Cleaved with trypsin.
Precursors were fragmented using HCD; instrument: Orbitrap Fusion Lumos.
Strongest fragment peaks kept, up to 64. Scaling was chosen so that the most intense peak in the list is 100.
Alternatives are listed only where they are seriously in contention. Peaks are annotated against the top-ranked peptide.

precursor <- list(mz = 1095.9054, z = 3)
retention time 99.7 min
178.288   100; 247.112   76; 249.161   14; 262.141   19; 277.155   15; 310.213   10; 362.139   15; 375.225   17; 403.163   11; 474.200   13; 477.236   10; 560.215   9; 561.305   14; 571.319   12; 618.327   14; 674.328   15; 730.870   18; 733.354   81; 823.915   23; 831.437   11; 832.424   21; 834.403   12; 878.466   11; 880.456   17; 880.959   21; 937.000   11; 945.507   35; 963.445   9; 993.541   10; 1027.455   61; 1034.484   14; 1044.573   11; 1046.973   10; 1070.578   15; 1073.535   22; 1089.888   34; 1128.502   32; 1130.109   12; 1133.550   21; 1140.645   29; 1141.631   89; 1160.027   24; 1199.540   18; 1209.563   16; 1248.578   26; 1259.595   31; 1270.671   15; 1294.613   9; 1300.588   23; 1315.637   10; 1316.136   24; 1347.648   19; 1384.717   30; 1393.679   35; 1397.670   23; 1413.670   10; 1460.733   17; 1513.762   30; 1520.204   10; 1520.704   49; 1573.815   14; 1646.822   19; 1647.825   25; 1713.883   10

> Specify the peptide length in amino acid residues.
A total of 30 residues.

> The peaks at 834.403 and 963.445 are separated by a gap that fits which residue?
The residue mass of glutamate (E) is 129.043, which matches the gap of 129.042.

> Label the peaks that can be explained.
262.141 [y2 +DK] | 375.225 [y3 +I] | 561.305 [y4 +W] | 618.327 [y5 +G] | 831.437 [y7 +VN] | 1140.645 [y10 +PVL] | 277.155 [b2 +YI] | 477.236 [b4 +EA] | 834.403 [b8] | 963.445 [b9 +E] | 1034.484 [b10 +A] | 1133.550 [b11 +V] | 1248.578 [b12 +D] | 1347.648 [b13 +V] | 1460.733 [b14 +L] | 1573.815 [b15 +L] | 249.161 [a2] | 310.213 [PVL internal]

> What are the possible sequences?
1) YIEASAAQEAVDVLLSLENEPVLVNGWIDK 99%

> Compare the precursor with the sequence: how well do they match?
+3.9 ppm, based on a calculated m/z of 1095.9012.

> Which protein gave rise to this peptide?
Macrodomain Ter protein (matP, P0A8N1), residues 31 to 60.

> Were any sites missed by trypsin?
Zero missed sites.

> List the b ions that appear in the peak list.
b2, b4, b8, b9, b10, b11, b12, b13, b14 and b15.